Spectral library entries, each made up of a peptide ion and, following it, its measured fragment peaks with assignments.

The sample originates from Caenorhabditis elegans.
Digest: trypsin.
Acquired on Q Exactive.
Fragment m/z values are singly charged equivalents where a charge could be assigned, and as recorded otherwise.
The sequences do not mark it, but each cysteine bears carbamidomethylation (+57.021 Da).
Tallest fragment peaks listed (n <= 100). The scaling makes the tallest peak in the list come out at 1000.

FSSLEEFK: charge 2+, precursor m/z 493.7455
147.112/214 <y1>,
147.982/90,
152.056/257,
159.091/261,
162.091/182,
173.128/174 <int. SL-CO>,
175.118/161,
185.165/175,
201.122/179 <int. SL>,
207.112/1000 <a2>,
235.107/822 <b2>,
270.143/112,
294.180/474 <y2>,
389.237/102,
405.212/130 <y3-H2O>,
423.222/225 <y3>,
552.267/133 <y4>,
597.849/646,
752.380/693 <y6>,
774.426/245,
839.413/918 <y7>,
989.274/109
Posterior probability: 99%

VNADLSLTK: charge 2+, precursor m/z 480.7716
143.082/249,
145.061/57,
147.112/575 <y1>,
152.056/128,
155.081/52,
158.092/166 <int. NA-CO>,
159.092/78,
169.097/285,
173.055/365,
175.119/490,
181.062/50,
183.149/142,
186.088/83 <int. NA>,
186.123/139 <a2>,
197.092/275 <b2-NH3>,
197.128/92,
198.310/51,
201.123/346 <int. LS>,
203.117/52,
214.118/770 <b2>,
230.149/85 <y2-H2O>,
240.098/93,
240.134/144,
245.078/65,
246.156/281,
248.161/200 <y2>,
276.156/140,
287.141/172,
302.099/160,
302.135/79,
304.162/143,
311.170/65,
315.166/364,
316.150/62 <int. DLS>,
355.162/118,
358.699/52,
361.244/138 <y3>,
383.154/136 <b4-NH3>,
387.186/69 <int. ADLS>,
387.269/56,
392.163/61,
410.180/58,
446.260/302,
448.277/396 <y4>,
471.760/157 <precursor-H2O++>,
476.225/97,
511.176/106,
525.738/236,
545.294/108,
553.718/96,
559.342/264,
561.360/470 <y5>,
565.283/58,
570.341/64,
573.276/1000,
605.345/150,
629.325/125,
658.390/91,
676.383/332 <y6>,
704.411/146,
729.423/54,
747.424/995 <y7>,
755.528/62,
844.446/303 <y8-NH3>,
861.463/887 <y8>,
1122.450/645
Posterior probability: 99%